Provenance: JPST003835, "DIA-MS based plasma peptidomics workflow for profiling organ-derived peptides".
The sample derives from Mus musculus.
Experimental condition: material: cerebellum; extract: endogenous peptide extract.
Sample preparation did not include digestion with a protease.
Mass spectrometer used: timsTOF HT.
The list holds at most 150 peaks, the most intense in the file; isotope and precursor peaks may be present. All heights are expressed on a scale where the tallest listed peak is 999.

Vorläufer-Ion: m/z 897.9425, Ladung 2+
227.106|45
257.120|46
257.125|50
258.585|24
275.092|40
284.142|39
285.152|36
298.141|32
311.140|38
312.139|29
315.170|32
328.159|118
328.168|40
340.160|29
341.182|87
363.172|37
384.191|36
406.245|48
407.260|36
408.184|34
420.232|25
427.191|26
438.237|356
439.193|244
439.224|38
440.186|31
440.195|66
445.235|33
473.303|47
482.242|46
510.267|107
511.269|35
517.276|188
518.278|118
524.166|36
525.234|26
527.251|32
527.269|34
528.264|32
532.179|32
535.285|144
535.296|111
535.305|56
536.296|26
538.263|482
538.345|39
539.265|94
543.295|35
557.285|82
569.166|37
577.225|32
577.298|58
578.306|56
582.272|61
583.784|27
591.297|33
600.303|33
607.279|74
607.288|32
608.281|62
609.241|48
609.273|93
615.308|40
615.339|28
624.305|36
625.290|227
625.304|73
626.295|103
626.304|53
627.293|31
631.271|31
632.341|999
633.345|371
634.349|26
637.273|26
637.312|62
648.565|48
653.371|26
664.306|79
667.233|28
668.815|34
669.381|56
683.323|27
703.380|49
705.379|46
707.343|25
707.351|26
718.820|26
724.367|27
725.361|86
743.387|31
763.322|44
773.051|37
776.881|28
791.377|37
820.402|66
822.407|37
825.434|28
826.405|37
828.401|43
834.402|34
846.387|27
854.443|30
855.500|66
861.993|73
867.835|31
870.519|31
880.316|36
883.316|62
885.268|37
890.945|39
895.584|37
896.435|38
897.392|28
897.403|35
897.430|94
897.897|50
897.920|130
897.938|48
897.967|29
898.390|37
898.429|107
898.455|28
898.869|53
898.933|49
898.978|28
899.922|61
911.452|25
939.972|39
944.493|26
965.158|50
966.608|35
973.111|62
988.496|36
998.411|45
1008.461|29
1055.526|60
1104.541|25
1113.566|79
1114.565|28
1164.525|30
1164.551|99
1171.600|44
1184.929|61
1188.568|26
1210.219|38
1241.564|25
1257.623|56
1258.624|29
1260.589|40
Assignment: (-17.03)-QAAGQVSGPGQQAPPPPQP (high, 99%)
PTMs: cyclisation to pyroglutamate on the N-terminus
Share of listed intensity explained: 47%
Cleavages seen: 10 of 18
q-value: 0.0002
From protein: Frizzled-1 (Fzd1, O70421)
Position in protein: 72-90
Species: Mus musculus
Order not shown by the fragments: Q1-G4, P9-Q12, P17-P19
Interpreted peaks: {"227.106": "y2-NH3", "257.125": "internal QQ", "311.140": "b4", "328.159": "internal QQA", "340.160": "internal GPGQ", "341.182": "y3", "438.237": "y4", "439.193": "b5", "440.195": "b5 13C", "510.267": "a6", "511.269": "a6 13C", "517.276": "internal PPPPQ", "518.278": "internal PPPPQ 13C", "535.285": "y5", "538.263": "b6", "539.265": "b6 13C", "607.279": "b7-H2O", "615.308": "y6-NH3", "625.290": "b7", "626.295": "b7 13C", "627.293": "b7 13C2", "632.341": "y6", "633.345": "y6 13C", "634.349": "y6 13C2", "664.306": "b8-H2O", "703.380": "y7", "897.938": "precursor++", "1113.566": "y11", "1114.565": "y11 13C", "1257.623": "y13", "1258.624": "y13 13C", "1260.589": "b14"}